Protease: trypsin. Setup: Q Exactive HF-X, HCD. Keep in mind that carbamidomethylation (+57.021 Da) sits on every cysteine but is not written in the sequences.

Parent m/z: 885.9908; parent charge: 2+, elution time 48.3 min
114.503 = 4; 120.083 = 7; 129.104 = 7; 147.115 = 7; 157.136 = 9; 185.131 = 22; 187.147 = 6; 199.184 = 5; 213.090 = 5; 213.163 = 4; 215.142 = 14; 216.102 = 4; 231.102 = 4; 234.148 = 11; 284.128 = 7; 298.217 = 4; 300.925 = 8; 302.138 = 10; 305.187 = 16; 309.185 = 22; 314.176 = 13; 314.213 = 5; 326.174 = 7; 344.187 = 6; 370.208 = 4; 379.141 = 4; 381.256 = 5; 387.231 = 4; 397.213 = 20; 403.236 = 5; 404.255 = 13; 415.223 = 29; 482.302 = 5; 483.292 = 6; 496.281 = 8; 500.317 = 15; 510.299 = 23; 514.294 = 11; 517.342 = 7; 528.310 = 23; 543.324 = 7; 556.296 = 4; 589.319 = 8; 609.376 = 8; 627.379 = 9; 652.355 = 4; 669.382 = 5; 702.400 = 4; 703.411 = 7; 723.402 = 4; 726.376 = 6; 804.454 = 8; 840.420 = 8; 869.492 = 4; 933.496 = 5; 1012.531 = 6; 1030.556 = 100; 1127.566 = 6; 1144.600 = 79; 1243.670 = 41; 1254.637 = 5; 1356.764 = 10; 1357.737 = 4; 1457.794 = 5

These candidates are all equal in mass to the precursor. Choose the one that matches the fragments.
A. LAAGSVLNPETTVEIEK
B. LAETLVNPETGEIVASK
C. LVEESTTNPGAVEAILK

(B)
Matched fragment ions of the b and y series: 2 for A, 19 for B and 2 for C.

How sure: 0.99
Fragment matches: y1-H2O (129.10) | y1 (147.12) | a2 (157.14) | b2 (185.13) | internal TL-CO (187.15) | internal ET-H2O (213.09) | internal LV (213.16) | internal TL (215.14) | internal ET (231.10) | y2 (234.15) | internal AET-H2O (284.13) | internal AET (302.14) | y3 (305.19) | b3 (314.18) | internal TLV (314.21) | internal ETL-H2O (326.17) | internal ETL (344.19) | y4-NH3 (387.23) | b4-H2O (397.21) | y4 (404.26) | b4 (415.22) | y5-NH3 (500.32) | b5-H2O (510.30) | y5 (517.34) | b5 (528.31) | b6 (627.38) | y7 (703.41) | y8 (804.45) | y9 (933.50) | y10 (1030.56) | y11-NH3 (1127.57) | y11 (1144.60) | y12 (1243.67) | b12 (1254.64) | y13 (1356.76) | y14 (1457.79)